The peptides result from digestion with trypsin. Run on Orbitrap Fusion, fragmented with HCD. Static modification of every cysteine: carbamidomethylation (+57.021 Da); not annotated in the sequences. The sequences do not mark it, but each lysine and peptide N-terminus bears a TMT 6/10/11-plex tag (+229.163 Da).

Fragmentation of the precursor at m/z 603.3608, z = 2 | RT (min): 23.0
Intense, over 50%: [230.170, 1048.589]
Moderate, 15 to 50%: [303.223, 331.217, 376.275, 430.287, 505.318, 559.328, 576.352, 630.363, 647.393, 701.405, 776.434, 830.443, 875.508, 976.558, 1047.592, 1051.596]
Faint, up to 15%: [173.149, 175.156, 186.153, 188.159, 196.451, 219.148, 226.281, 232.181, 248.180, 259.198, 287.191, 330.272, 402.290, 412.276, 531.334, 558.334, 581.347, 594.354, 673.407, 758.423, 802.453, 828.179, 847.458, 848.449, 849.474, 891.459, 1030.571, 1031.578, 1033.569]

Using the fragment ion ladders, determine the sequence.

The precursor, m/z 603.3608 with charge state 2+, has neutral mass 1204.707 Da.

In the y series, reading runs from the C-terminus and begins at water plus a proton (19.018):
y1 376.275: +357.257 = K(+229.16)
y2 505.318: +129.043 = E
y3 576.352: +71.034 = A
y4 647.393: +71.041 = A
y5 776.434: +129.041 = E
y6 875.508: +99.074 = V
Subtract the last y ion from the whole peptide (MH+): 330.21 = T with the terminal +229.16

The b-ion series, read from the N-terminus, with a start of 1.007 (one proton):
b1 331.217: +330.210 = T with the terminal +229.16
b2 430.287: +99.070 = V
b3 559.328: +129.041 = E
b4 630.363: +71.035 = A
b5 701.405: +71.042 = A
b6 830.443: +129.038 = E
MH+ minus water minus the last b ion: 357.26 = K(+229.16)

Assigned peptide TVEAAEK, theoretical mass 1204.707 Da.

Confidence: near certain
Annotated peaks:
230.17 → intact tag
303.22 → a1
331.22 → b1
376.28 → y1
402.29 → a2
412.28 → b2-H2O
430.29 → b2
505.32 → y2
531.33 → a3
559.33 → b3
576.35 → y3
594.35 → parent-H2O²⁺
630.36 → b4
647.39 → y4
673.41 → a5
701.41 → b5
758.42 → y5-H2O
776.43 → y5
802.45 → a6
830.44 → b6
875.51 → y6